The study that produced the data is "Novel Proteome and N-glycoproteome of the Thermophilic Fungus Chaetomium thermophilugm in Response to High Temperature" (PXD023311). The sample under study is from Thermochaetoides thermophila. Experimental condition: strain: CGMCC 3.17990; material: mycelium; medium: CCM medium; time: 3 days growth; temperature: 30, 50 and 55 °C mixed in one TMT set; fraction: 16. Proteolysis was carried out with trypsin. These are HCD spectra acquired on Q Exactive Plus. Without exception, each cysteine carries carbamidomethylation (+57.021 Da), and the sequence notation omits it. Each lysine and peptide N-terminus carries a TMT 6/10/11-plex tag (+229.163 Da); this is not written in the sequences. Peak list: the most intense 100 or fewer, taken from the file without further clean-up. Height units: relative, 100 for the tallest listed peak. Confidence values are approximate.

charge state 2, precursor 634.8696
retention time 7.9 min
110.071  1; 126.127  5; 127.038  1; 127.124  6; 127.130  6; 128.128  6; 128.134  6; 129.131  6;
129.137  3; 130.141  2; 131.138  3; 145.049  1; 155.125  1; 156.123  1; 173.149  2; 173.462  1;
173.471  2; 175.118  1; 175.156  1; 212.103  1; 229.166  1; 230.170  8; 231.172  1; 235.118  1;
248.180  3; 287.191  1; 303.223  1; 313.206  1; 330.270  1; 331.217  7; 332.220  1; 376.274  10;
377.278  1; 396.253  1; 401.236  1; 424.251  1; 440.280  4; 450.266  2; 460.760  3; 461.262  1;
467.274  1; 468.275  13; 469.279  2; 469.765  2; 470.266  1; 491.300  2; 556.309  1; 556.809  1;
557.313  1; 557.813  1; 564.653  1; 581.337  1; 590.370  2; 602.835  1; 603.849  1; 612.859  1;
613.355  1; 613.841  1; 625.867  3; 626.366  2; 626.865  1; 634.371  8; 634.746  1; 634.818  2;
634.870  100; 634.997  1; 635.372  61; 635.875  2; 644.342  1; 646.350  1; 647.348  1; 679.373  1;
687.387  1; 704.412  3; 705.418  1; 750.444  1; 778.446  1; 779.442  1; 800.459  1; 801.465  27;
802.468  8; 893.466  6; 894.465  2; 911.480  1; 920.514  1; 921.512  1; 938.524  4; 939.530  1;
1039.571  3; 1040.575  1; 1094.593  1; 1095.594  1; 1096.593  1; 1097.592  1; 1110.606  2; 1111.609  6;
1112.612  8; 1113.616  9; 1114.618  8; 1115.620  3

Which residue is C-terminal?
Lysine (K).

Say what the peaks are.
110.071 = imm. H; 126.127 = tag reporter; 127.124 = tag reporter; 127.130 = tag reporter; 128.128 = tag reporter; 128.134 = tag reporter; 129.131 = tag reporter; 129.137 = tag reporter; 130.141 = tag reporter; 131.138 = tag reporter; 212.103 = internal PN; 230.170 = intact tag; 231.172 = intact tag 13C; 235.118 = internal HP; 303.223 = a1; 331.217 = b1; 332.220 = b1 13C; 376.274 = y1; 377.278 = y1 13C; 401.236 = y5 2+; 440.280 = a2; 450.266 = b2-H2O; 460.760 = y6-H2O 2+; 461.262 = y6-H2O 2+ 13C; 468.275 = b2; 469.279 = b2 13C; 469.765 = y6 2+; 470.266 = y6 2+ 13C; 491.300 = y2; 590.370 = y3; 625.867 = p-H2O 2+; 626.366 = p-H2O 2+ 13C; 626.865 = p-H2O 2+ 13C2; 634.870 = p 2+; 635.372 = p 2+ 13C; 635.875 = p 2+ 13C2; 679.373 = b4; 687.387 = y4-NH3; 704.412 = y4; 705.418 = y4 13C; 750.444 = a5; 778.446 = b5; 801.465 = y5; 802.468 = y5 13C; 893.466 = b6; 894.465 = b6 13C; 920.514 = y6-H2O; 921.512 = y6-H2O 13C; 938.524 = y6; 939.530 = y6 13C

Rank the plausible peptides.
THPNVDK [high]